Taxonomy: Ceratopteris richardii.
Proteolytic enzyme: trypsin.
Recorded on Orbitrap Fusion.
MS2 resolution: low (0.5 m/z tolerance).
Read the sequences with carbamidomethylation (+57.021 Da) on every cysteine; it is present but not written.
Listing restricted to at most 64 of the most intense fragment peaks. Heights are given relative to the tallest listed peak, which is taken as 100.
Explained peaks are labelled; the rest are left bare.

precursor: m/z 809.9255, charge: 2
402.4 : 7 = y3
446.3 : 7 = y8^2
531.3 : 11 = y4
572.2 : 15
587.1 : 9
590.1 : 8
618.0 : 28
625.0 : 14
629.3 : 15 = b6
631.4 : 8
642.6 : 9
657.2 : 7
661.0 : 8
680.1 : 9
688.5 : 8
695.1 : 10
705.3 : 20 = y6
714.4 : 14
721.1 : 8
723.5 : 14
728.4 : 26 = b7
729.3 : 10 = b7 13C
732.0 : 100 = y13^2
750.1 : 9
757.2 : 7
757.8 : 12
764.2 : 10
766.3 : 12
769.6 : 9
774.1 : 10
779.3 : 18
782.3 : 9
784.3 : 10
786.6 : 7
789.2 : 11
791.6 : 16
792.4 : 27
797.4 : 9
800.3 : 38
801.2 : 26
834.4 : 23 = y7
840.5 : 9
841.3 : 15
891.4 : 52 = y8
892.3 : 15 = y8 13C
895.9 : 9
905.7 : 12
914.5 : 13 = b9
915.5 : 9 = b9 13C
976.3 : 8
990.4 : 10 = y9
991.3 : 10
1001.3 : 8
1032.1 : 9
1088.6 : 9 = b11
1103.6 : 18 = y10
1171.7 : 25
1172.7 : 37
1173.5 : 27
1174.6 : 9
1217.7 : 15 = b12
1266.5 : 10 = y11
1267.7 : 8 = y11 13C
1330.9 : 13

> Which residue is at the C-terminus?
Arginine [R].

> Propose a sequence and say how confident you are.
{"GVPVYLVGESSEINR": 0.99}

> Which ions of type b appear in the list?
b6, b7, b9, b11 and b12.

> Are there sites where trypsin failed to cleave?
None were missed.